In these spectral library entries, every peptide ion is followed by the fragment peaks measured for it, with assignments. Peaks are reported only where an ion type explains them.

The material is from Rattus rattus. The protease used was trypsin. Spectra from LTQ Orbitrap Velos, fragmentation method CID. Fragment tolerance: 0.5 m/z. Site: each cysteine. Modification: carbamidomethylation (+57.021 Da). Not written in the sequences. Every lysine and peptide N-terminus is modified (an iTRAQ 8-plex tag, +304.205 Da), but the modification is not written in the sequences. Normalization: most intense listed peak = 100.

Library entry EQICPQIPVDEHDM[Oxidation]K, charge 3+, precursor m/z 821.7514
[
productMz=434.4; height=25.4; ann=b1
productMz=451.4; height=22.8; ann=y1
productMz=490.4; height=10.9; ann=y5^2+
productMz=534.4; height=36.4; ann=a2
productMz=562.4; height=41.7; ann=b2
productMz=587.5; height=9.3; ann=b7^2+
productMz=598.4; height=25.1; ann=y2
productMz=646.1; height=82.0; ann=y8^2+
productMz=675.5; height=65.0; ann=b3
productMz=676.5; height=17.5; ann=b3 isotope
productMz=693.4; height=24.2; ann=y9-H2O^2+
productMz=702.7; height=11.3; ann=y9^2+
productMz=713.5; height=26.2; ann=y3
productMz=835.6; height=100.0; ann=b4
productMz=836.6; height=36.9; ann=b4 isotope
productMz=850.5; height=13.6; ann=y4
productMz=876.3; height=11.2; ann=b12^2+
productMz=933.8; height=21.2; ann=b13^2+
productMz=979.6; height=11.2; ann=y5
productMz=1006.8; height=12.5; ann=y14-H2O^2+ or b14^2+
productMz=1060.6; height=61.6; ann=b6
productMz=1061.6; height=30.8; ann=b6 isotope
productMz=1094.6; height=13.6; ann=y6
productMz=1173.7; height=96.6; ann=b7
productMz=1174.7; height=52.7; ann=b7 isotope
productMz=1290.7; height=97.9; ann=y8
productMz=1291.7; height=56.0; ann=y8 isotope
productMz=1484.7; height=20.5; ann=b10
productMz=1485.8; height=11.2; ann=b10 isotope
]
Reliability: 99%

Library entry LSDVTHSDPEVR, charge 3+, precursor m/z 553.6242
[
productMz=175.1; height=5.5; ann=y1
productMz=274.3; height=42.5; ann=y2
productMz=418.4; height=12.4; ann=b1
productMz=420.4; height=14.5; ann=y7^2+
productMz=470.6; height=9.8; ann=b6-H2O^2+ or y8^2+
productMz=479.4; height=10.1; ann=b6^2+
productMz=500.3; height=100.0; ann=y4
productMz=501.3; height=28.0; ann=y4 isotope
productMz=505.4; height=6.1; ann=b2
productMz=520.4; height=16.1; ann=y9^2+
productMz=571.5; height=18.4; ann=b8-H2O^2+
productMz=580.4; height=80.9; ann=b8^2+
productMz=615.4; height=9.4; ann=y5
productMz=620.4; height=46.7; ann=b3
productMz=693.5; height=49.1; ann=b10^2+
productMz=702.4; height=27.0; ann=y6
productMz=703.4; height=9.2; ann=y6 isotope
productMz=719.5; height=19.2; ann=b4
productMz=720.6; height=10.9; ann=b4 isotope
productMz=802.5; height=15.0; ann=b5-H2O
productMz=803.5; height=5.9; ann=b5-H2O isotope
productMz=820.5; height=19.7; ann=b5
productMz=839.5; height=9.2; ann=y7
]
Reliability: 99%

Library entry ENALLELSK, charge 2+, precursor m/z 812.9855
[
productMz=433.4; height=14.2; ann=y1-H2O
productMz=434.3; height=41.8; ann=b1
productMz=451.5; height=40.2; ann=y1
productMz=531.4; height=13.2; ann=b2-NH3
productMz=538.4; height=45.8; ann=y2
productMz=548.4; height=43.7; ann=b2
productMz=591.4; height=13.3; ann=a3
productMz=619.3; height=65.3; ann=b3
productMz=620.5; height=11.2; ann=b3 isotope
productMz=651.5; height=57.6; ann=y3
productMz=704.5; height=12.8; ann=a4
productMz=715.5; height=8.9; ann=b4-NH3
productMz=732.5; height=100.0; ann=b4
productMz=762.6; height=13.5; ann=y4-H2O
productMz=780.5; height=57.1; ann=y4
productMz=781.7; height=8.6; ann=y4 isotope
productMz=845.6; height=73.6; ann=b5
productMz=846.5; height=10.1; ann=b5 isotope
productMz=893.6; height=61.3; ann=y5
productMz=974.6; height=96.3; ann=b6
productMz=975.6; height=11.9; ann=b6 isotope
productMz=1006.7; height=27.9; ann=y6
productMz=1007.8; height=7.5; ann=y6 isotope
productMz=1069.8; height=10.3; ann=b7-H2O
productMz=1077.8; height=23.0; ann=y7
productMz=1087.6; height=64.9; ann=b7
productMz=1088.7; height=12.5; ann=b7 isotope
productMz=1156.7; height=16.2; ann=b8-H2O
productMz=1174.7; height=30.5; ann=b8
productMz=1175.7; height=7.0; ann=b8 isotope
productMz=1191.7; height=59.3; ann=y8
productMz=1192.8; height=20.7; ann=y8 isotope
]
Reliability: 99%